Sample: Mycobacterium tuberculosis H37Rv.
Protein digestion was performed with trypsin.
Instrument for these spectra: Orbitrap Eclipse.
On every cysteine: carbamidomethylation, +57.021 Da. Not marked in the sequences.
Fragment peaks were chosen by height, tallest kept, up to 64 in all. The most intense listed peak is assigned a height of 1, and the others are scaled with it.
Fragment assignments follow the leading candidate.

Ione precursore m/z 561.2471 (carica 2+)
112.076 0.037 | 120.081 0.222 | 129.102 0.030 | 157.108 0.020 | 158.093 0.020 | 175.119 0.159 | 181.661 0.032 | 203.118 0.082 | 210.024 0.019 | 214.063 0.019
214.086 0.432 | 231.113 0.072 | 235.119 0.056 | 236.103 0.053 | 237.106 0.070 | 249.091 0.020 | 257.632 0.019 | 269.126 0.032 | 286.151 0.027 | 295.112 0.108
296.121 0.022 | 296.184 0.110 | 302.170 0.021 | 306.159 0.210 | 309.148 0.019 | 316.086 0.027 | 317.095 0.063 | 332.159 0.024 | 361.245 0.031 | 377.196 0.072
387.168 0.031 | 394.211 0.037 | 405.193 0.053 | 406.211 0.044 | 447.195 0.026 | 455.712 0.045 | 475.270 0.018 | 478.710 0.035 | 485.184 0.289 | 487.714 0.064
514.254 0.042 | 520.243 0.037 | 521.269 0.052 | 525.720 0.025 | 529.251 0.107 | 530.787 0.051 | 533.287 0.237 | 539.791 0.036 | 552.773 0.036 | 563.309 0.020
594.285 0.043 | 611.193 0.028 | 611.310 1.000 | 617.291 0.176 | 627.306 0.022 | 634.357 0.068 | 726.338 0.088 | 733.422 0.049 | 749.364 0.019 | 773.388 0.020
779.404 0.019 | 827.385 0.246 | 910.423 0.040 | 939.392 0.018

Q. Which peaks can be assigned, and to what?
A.
immonium F	120.08
y(1)-H2O	157.11
y(1)-NH3	158.09
y(1)	175.12
b(2)-CH4SO	231.11
int. PH	235.12
int. M(+15.99)T	249.09
y(4)++	257.63
b(2)	295.11
y(2)	306.16
b(3)-CH4SO	332.16
y(3)	377.20
y(7)-H2O++	405.19
y(8)-CH4SO++	455.71
y(8)-H2O++	478.71
y(8)++	487.71
y(4)	514.25
parent-CH4SO++	529.25
y(5)-NH3	594.29
y(5)	611.31
y(6)	726.34
y(7)	827.39
y(8)-CH4SO	910.42

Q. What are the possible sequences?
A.
1. FM(+15.99)TDPHAMR	99%

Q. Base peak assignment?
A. The ion at m/z 611.310 is y(5), corresponding to the last 5 residues (PHAMR), charge 1+.